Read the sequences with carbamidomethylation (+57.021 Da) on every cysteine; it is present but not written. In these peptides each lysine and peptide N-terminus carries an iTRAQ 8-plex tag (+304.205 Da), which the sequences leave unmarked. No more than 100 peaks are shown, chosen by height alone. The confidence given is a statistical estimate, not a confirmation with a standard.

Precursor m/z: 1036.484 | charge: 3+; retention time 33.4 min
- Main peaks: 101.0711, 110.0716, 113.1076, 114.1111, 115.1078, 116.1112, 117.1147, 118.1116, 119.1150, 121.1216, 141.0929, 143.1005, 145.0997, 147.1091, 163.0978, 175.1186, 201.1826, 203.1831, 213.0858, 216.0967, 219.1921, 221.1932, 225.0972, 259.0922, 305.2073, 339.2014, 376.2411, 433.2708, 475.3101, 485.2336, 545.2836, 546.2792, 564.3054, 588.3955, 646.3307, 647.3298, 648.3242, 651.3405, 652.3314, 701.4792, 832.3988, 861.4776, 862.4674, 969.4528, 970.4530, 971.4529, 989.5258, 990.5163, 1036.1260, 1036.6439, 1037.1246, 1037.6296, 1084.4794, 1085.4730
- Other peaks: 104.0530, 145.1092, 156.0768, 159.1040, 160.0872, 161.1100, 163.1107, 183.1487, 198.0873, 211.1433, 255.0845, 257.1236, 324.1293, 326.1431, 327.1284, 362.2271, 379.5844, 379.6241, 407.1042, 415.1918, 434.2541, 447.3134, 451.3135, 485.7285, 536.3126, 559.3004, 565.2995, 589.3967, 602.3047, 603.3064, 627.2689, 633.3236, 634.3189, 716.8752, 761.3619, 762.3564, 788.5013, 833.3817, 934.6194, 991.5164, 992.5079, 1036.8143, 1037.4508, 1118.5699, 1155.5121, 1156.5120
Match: QMSPLQQSQVMCDLAN(deam)HADTPICR isolated at M+2 90%
Mods: deamidation on N16 | Share of listed intensity explained: 55% | Bonds covered: 13 of 23 | Protein: Water-soluble carotenoid protein (MAE_18910, B0JWN3) | Species: Microcystis aeruginosa | Neutral mass: 3106.430 Da (M+2 peak)
Peak labels: 118.1116 reporter ion, 119.1150 reporter ion, 114.1111 reporter ion, 116.1112 reporter ion, 115.1078 reporter ion, 646.3307 y5, 117.1147 reporter ion, 433.2708 b1, 121.1216 reporter ion, 175.1186 y1, 651.3405 b3, 970.4530 y8 isotope, 647.3298 y5 isotope, 969.4528 y8, 101.0711 Imm-Q, 110.0716 Imm-H, 861.4776 b5, 113.1076 reporter ion, 832.3988 y7, 564.3054 b2, 1084.4794 y9, 545.2836 y4, 971.4529 y8 2nd isotope, 989.5258 b6, 339.2014 int PLQ, 485.2336 y8²⁺, 1156.5120 y10 isotope, 407.1042 int MCD, 761.3619 y6, 633.3236 b3-H2O, 1155.5121 y10, 324.1293 int AN(deam)H, 536.3126 a2, 634.3189 b3-NH3, 104.0530 Imm-M

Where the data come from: Sample from Microcystis aeruginosa. The sample: strain: FACHB-905; material: cells; medium: BG-11 with varied phosphorus; time: 7 days; mixed conditions: phosphorus 5.4 mg/L (2 replicates), 0.054 mg/L (3 replicates), 0 mg/L (3 replicates); fraction: SCX fraction 8. Proteolytic enzyme: trypsin. The peptide ions were fragmented by HCD; the mass spectrometer was Q Exactive HF.